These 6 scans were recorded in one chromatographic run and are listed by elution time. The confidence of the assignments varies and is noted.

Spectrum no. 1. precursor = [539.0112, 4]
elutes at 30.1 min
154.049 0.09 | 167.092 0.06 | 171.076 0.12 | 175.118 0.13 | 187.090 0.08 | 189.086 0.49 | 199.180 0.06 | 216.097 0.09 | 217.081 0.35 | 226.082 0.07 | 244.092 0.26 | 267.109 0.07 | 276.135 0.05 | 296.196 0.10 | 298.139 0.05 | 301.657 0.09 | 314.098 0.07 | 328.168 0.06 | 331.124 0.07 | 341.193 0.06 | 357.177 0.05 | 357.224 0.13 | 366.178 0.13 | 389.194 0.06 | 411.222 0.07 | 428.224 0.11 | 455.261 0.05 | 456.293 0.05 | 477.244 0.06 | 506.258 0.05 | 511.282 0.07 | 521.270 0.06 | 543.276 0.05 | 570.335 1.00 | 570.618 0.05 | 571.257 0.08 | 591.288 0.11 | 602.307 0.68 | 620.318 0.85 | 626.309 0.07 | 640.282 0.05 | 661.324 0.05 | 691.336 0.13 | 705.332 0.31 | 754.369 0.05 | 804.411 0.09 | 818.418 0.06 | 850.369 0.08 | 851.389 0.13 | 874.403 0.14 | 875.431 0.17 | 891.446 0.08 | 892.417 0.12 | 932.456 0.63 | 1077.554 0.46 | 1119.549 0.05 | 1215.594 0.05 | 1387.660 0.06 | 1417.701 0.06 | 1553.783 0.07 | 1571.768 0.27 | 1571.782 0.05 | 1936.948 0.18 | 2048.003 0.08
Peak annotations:
- 932.456: y(8)
- 189.086: a(2)
- 217.081: b(2)
- 705.332: y(5)
- 1936.948: y(18)
- 875.431: y(7)
- 366.178: int VEH
- 428.224: y(3)
- 591.288: y(4)
- 2048.003: y(19)-H2O
- 1553.783: y(15)-H2O
- 341.193: y(2)
- 1417.701: y(13)
- 389.194: int HPGP
- 818.418: y(6)
- 1571.782: y(15)
- 543.276: int PSTSIG
- 298.139: b(3)-H2O
Sequence: SEVEHPGPSTSIGGINYSH[Carbamidomethyl]K 0.75
Measured neutral mass: 2152.016 Da

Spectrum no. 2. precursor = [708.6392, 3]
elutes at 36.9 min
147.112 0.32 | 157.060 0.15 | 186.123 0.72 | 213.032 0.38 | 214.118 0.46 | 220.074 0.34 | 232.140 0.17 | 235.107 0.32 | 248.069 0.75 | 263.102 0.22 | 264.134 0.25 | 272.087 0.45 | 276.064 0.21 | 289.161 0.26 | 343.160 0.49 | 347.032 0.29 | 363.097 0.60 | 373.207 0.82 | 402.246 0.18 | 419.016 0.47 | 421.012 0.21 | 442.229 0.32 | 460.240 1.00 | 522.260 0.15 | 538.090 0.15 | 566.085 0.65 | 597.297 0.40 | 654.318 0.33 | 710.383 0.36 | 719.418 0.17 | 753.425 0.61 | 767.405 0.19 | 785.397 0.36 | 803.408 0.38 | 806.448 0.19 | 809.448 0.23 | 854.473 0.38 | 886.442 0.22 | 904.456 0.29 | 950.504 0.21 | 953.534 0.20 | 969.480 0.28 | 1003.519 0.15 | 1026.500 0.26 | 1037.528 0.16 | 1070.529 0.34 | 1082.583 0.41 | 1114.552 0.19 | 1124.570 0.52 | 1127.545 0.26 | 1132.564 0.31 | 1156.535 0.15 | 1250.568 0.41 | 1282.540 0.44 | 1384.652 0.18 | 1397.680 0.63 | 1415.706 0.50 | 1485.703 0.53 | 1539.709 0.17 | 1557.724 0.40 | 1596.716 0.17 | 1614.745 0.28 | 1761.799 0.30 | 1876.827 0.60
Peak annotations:
- 460.240: y(4)
- 373.207: y(3)
- 248.069: b(2)
- 363.097: b(3)
- 1876.827: y(15)
- 1485.703: y(12)
- 597.297: y(5)
- 710.383: y(6)
- 220.074: a(2)
- 1070.529: y(9)
- 442.229: y(4)-H2O
- 147.112: y(1)
- 1761.799: y(14)
- 1614.745: y(13)
- 969.480: y(8)
- 809.448: y(7)
- 1384.652: y(11)
- 1596.716: y(13)-H2O
Sequence: SC[Carbamidomethyl]DFETE[Carbamidomethyl]QTC[Carbamidomethyl]VLHSPEK 0.65
Measured neutral mass: 2122.896 Da

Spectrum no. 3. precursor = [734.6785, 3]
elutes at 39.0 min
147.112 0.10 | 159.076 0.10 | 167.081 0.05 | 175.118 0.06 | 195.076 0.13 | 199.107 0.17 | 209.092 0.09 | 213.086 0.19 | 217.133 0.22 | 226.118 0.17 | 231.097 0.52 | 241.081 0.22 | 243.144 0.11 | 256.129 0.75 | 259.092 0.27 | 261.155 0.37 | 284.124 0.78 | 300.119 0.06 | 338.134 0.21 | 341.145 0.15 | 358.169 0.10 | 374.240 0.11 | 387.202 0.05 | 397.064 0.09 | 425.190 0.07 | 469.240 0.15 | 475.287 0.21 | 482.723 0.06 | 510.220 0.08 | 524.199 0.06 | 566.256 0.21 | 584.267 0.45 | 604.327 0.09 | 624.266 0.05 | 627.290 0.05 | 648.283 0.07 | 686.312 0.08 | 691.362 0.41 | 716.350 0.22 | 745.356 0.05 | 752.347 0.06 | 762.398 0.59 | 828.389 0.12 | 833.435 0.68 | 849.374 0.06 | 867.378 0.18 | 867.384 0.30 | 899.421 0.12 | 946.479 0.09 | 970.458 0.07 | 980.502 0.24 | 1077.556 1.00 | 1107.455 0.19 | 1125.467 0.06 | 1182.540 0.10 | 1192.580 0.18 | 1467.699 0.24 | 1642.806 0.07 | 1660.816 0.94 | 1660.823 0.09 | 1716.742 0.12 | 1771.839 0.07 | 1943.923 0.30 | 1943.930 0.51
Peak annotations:
- 1077.556: y(10)
- 1660.816: y(15)
- 284.124: int PE[Carbamidomethyl]
- 256.129: int PE[Carbamidomethyl]-CO
- 833.435: y(8)
- 762.398: y(7)
- 231.097: a(2)
- 1943.930: y(17)
- 584.267: int PENKD
- 691.362: y(6)
- 261.155: y(2)
- 259.092: b(2)
- 980.502: y(9)
- 241.081: b(2)-H2O
- 475.287: y(4)
- 338.134: b(3)-H2O
- 213.086: int DP
- 1107.455: b(9)-H2O
- 1192.580: y(11)
- 341.145: int PEN
- 469.240: int PENK
- 374.240: y(3)
- 243.144: y(2)-H2O
- 159.076: int AS
- 358.169: int NKD
- 147.112: y(1)
- 604.327: y(5)
- 510.220: int EPE[Carbamidomethyl]P
- 1642.806: y(15)-H2O
- 524.199: b(4)-H2O
- 1125.467: b(9)
- 387.202: int PFAA
Sequence: EEPE[Carbamidomethyl]PENKDPFAASETINK 0.75
Measured neutral mass: 2201.014 Da

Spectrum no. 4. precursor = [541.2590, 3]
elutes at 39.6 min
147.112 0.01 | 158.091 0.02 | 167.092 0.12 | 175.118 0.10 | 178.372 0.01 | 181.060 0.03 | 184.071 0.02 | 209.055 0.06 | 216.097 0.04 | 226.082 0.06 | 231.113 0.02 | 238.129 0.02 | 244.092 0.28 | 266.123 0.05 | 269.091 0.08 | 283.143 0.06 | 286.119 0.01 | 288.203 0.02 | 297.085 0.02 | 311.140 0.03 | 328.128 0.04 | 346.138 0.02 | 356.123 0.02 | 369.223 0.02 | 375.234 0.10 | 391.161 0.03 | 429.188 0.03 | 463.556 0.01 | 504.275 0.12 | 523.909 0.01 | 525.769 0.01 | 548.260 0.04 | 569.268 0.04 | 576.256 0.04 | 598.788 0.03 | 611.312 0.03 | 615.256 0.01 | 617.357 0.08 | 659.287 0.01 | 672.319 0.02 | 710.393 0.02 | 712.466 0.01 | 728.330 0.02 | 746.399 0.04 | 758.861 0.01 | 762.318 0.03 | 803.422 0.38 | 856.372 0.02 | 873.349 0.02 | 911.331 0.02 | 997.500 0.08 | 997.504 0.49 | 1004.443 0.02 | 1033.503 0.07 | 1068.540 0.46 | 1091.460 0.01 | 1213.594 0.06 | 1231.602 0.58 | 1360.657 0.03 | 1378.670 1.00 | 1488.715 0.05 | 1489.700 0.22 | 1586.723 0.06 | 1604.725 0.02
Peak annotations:
- 1378.670: y(11)
- 1231.602: y(10)
- 997.504: y(8)
- 1068.540: y(9)
- 803.422: y(7)
- 244.092: b(2)
- 1489.700: y(12)-NH3
- 504.275: y(4)
- 375.234: y(3)
- 175.118: y(1)
- 617.357: y(5)
- 226.082: b(2)-H2O
- 283.143: int FY-CO
- 1213.594: y(10)-H2O
- 266.123: int AH[Carbamidomethyl]
- 1488.715: y(12)-H2O
- 216.097: a(2)
- 746.399: y(6)
- 576.256: int FYAH[Carbamidomethyl]
- 1360.657: y(11)-H2O
- 311.140: int FY
- 429.188: int YAH[Carbamidomethyl]
- 391.161: b(3)
- 288.203: y(2)
- 238.129: int AH[Carbamidomethyl]-CO
- 158.091: y(1)-NH3
- 615.256: b(10)-H2O++
- 525.769: y(9)-H2O++
Sequence: DQFYAH[Carbamidomethyl]GEIESIR 0.75
Measured neutral mass: 1620.755 Da

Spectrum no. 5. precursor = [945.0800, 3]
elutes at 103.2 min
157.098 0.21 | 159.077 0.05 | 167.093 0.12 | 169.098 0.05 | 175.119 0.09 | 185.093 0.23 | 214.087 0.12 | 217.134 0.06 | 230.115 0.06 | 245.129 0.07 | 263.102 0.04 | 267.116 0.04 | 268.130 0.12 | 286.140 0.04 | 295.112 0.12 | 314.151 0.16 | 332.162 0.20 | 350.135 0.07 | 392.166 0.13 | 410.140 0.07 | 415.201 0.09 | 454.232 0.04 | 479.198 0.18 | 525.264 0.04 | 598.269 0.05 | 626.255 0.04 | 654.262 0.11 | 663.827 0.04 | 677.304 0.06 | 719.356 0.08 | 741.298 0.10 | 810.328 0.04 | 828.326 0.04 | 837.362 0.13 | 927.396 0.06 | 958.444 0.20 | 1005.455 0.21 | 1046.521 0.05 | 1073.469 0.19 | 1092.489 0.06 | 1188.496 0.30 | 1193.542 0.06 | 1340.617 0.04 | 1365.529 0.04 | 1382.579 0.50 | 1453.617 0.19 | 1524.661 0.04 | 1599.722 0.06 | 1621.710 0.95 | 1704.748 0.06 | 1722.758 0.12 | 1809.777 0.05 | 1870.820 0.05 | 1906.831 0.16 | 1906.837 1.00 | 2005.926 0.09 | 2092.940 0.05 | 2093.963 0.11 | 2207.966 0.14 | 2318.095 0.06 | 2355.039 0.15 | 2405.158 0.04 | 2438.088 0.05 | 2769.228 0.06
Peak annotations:
- 1621.710: y(14)
- 1382.579: y(11)
- 1188.496: y(10)
- 185.093: b(2)
- 157.098: a(2)
- 958.444: y(8)
- 332.162: b(3)
- 1073.469: y(9)
- 1453.617: y(12)
- 479.198: b(4)
- 314.151: b(3)-H2O
- 1906.831: y(17)
- 2355.039: y(21)
- 2207.966: y(20)
- 392.166: int PFM[Oxidation]
- 1722.758: y(15)
- 295.112: int FM[Oxidation]
- 268.130: int PST-H2O
- 654.262: int PFM[Oxidation]FD
- 741.298: b(6)
- 175.119: y(1)
- 415.201: b(4)-CH4SO
- 2005.926: y(18)
- 350.135: int FDS
- 245.129: int PF
- 410.140: int M[Oxidation]FD
- 1704.748: y(15)-H2O
- 217.134: int PF-CO
- 927.396: b(8)
- 1809.777: y(16)
- 2438.088: y(22)-CH4SO
- 2092.940: y(19)
- 169.098: int PA
- 286.140: int PST
- 267.116: int FM[Oxidation]-CO
- 454.232: int PSTPA
- 263.102: int FD
- 1524.661: y(13)
- 828.326: b(7)
Sequence: SPFM[Oxidation]FDSVPSTPAAH[Carbamidomethyl]DDFSNNSFSR 0.90
Calculated mass: 2832.2086 Da; Cleavages seen: 17 of 24; Measured neutral mass: 2832.218 Da

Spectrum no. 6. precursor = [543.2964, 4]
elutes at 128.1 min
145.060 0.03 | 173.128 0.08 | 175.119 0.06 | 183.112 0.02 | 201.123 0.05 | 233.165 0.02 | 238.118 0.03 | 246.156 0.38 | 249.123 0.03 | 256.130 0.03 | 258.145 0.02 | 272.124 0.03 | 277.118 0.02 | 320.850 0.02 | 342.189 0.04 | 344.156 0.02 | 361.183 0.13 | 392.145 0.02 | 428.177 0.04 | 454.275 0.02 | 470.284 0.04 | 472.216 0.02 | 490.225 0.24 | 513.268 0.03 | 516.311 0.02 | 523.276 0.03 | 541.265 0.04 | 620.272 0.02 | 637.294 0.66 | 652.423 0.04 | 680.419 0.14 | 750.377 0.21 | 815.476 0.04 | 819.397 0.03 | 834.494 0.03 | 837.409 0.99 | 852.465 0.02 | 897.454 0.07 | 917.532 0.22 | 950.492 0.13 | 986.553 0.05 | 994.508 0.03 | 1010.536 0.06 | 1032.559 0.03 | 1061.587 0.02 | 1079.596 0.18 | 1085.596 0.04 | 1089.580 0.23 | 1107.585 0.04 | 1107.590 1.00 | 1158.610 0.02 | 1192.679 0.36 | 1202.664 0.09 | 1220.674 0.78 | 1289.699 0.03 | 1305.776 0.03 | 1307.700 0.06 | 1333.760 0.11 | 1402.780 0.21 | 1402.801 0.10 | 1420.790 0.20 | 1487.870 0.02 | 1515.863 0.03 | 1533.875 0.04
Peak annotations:
- 1107.590: b(10)
- 837.409: y(7)
- 1220.674: b(11)
- 637.294: y(5)
- 246.156: y(2)
- 1192.679: a(11)
- 490.225: y(4)
- 1089.580: b(10)-H2O
- 917.532: b(9)-H2O
- 1402.780: b(13)-H2O
- 750.377: y(6)
- 1420.790: b(13)
- 1079.596: a(10)
- 680.419: b(6)
- 361.183: y(3)
- 950.492: y(8)
- 1333.760: b(12)
- 1202.664: b(11)-H2O
- 173.128: int IS-CO
- 175.119: y(1)
- 201.123: int IS
- 652.423: a(6)
- 428.177: int PGTD[Carbamidomethyl]
- 470.284: b(4)
- 541.265: int PGTD[Carbamidomethyl]I
- 342.189: b(3)
- 1533.875: b(14)
- 819.397: y(7)-H2O
- 834.494: b(8)
- 1515.863: b(14)-H2O
- 249.123: int FE-CO
- 256.130: int PGT
- 238.118: int PGT-H2O
- 620.272: y(5)-NH3
- 472.216: y(4)-H2O
- 183.112: int IS-H2O
- 392.145: int FED
- 277.118: int FE
- 344.156: y(3)-NH3
Sequence: RGQKPLPGTD[Carbamidomethyl]IISLFEDAR 0.75
Measured neutral mass: 2169.156 Da

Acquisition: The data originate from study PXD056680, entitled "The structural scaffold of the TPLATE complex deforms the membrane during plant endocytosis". Organism: Arabidopsis thaliana. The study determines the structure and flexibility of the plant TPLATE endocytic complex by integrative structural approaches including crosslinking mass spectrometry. Proteins were cut into peptides with trypsin. The spectra were recorded with HCD fragmentation.